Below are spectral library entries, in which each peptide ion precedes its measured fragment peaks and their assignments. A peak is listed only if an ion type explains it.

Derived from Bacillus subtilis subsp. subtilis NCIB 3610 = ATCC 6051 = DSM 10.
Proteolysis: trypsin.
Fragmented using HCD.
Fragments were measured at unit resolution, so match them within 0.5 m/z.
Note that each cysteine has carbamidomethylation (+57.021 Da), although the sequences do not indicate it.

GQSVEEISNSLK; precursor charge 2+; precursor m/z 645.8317
242.14 498 y2-H2O
255.06 709 b3-H2O
260.21 739 y2
273.10 504 b3
330.17 303 y3-NH3
354.12 362 b4-H2O
444.22 317 y4-NH3
461.13 402 y4
548.18 786 y5
661.35 672 y6
790.38 500 y7
919.39 999 y8
920.46 343 y8 M+1
1018.56 440 y9
1105.53 959 y10
1106.61 402 y10 M+1
Estimated probability: 0.99

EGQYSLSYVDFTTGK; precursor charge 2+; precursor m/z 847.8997
204.20 249 y2
287.10 122 a3
297.20 999 b3-H2O
305.19 341 y3
315.12 501 b3
388.19 131 y4-H2O
406.21 505 y4
460.15 202 b4-H2O
547.19 149 b5-H2O
553.29 411 y5
554.26 141 y5 M+1
668.26 452 y6
767.25 299 y7
930.44 321 y8
1017.50 690 y9
1018.50 218 y9 M+1
Estimated probability: 0.99

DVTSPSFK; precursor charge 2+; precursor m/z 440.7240
215.10 292 b2
276.11 51 y2-H2O
283.17 145 y5++
294.21 180 y2
298.18 50 b3-H2O
316.24 40 b3
381.17 78 y3
431.82 155 parent-H2O++
460.17 91 y4-H2O
478.21 616 y4
479.14 122 y4 M+1
565.19 258 y5
566.14 61 y5 M+1
569.14 58 b6-H2O
666.25 999 y6
667.28 250 y6 M+1
Estimated probability: 0.99

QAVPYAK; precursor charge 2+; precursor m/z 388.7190
201.13 35 y2-NH3
218.17 353 y2
239.75 325 y4++
281.21 310 b3-H2O
299.15 46 b3
378.27 87 b4-H2O
379.80 757 parent-H2O++
381.16 202 y3
382.17 21 y3 M+1
460.20 38 y4-H2O
478.19 999 y4
479.15 140 y4 M+1
541.25 185 b5-H2O
559.25 31 b5
577.26 168 y5
578.32 17 y5 M+1
612.26 77 b6-H2O
630.37 25 b6
648.26 48 y6
649.29 19 y6 M+1
Estimated probability: 0.99